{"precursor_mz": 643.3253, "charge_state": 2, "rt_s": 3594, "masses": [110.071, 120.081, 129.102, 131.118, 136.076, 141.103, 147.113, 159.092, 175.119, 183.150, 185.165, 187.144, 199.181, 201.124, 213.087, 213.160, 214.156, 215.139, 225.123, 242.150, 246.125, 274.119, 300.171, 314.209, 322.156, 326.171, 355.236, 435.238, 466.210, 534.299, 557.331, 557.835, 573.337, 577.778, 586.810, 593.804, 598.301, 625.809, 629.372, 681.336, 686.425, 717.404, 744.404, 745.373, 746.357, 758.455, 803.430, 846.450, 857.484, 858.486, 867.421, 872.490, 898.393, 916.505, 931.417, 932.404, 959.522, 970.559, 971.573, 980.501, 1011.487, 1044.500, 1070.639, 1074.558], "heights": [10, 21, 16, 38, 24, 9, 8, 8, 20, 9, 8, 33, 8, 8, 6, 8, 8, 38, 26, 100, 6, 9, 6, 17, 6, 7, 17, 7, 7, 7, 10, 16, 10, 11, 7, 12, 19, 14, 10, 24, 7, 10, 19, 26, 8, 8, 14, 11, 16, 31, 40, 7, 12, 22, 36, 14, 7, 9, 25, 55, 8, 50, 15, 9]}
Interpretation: LQLWM(ox)YLM(ox)R
Conf.: confident
Other contenders: none close
PTMs: oxidation on M5 and oxidation on M8 | Monoisotopic mass: 1284.6359 Da | Mass error: +0.1 ppm | Matched intensity: 42% | Bond coverage: 6 of 8 | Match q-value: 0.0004 | Measured neutral mass: 1284.636 Da | Order taken from the database: L1-Q2, W4-M5
Ions assigned: 136.076: Y immonium; 159.092: W immonium; 175.119: y1; 214.156: a2; 225.123: b2-17; 242.150: b2; 322.156: y2; 355.236: b3; 435.238: y3; 466.210: y6(2+); 534.299: y4-64; 598.301: y4; 681.336: y5-64; 867.421: y6-64; 931.417: y6; 980.501: y7-64; 1044.500: y7
Probably co-isolated: TLVLLDNLNIR, charge 2, m/z 642.39; its peaks: 215.139: b2; 314.209: b3; 629.372: y5; 744.404: y6; 857.484: y7

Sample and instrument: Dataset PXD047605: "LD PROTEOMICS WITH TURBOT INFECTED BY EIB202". The sample comes from Scophthalmus maximus. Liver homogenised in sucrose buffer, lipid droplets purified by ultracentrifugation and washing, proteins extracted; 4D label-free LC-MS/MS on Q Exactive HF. Recorded for this sample: material: liver lipid droplets; time: 48 hours post-injection; treatment: PBS injection (control). Digestion enzyme: trypsin. These are HCD spectra acquired on Q Exactive HF.